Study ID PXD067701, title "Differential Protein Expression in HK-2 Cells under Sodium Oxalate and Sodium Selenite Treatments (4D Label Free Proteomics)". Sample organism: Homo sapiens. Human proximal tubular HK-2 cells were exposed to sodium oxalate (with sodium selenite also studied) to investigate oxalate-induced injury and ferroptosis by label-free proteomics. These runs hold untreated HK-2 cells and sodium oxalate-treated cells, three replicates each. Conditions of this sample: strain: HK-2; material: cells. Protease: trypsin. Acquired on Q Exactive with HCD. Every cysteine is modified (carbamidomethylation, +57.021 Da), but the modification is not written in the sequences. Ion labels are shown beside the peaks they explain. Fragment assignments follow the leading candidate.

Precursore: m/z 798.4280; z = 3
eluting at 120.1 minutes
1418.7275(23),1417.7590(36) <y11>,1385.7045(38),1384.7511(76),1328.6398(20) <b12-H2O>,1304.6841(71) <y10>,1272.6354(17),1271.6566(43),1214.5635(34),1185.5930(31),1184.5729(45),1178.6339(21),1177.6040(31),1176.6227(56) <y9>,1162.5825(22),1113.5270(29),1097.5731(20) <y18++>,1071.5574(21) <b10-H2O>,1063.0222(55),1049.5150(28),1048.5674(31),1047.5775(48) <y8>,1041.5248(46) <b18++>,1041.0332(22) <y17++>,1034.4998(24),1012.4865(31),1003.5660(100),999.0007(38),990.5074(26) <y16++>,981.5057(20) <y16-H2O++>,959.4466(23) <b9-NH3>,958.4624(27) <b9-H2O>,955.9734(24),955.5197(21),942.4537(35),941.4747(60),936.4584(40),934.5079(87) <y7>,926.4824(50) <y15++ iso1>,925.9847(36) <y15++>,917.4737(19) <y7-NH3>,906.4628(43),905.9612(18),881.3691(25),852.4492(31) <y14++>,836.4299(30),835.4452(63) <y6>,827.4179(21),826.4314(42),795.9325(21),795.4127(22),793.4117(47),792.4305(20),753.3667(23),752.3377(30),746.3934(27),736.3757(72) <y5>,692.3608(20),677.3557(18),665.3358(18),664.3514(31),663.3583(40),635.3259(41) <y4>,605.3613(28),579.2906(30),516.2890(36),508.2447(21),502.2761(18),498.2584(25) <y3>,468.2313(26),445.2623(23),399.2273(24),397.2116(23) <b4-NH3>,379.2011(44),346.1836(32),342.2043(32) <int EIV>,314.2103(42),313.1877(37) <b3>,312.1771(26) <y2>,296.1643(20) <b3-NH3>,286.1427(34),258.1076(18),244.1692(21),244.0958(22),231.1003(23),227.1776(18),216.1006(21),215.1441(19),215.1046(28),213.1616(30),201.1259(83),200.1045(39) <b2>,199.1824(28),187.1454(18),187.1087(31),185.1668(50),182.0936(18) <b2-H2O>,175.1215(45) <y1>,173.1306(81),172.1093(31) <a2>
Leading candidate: QALTEFNTAIQEIVVTHWHR (99%)
Modified residues: none | Error: +13.9 ppm | Cleavages seen: 16 of 19 | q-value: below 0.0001 | Species: Homo sapiens | Neutral mass: 2392.262 Da | Residues whose order the peaks leave open: Q1-A2, N7-A9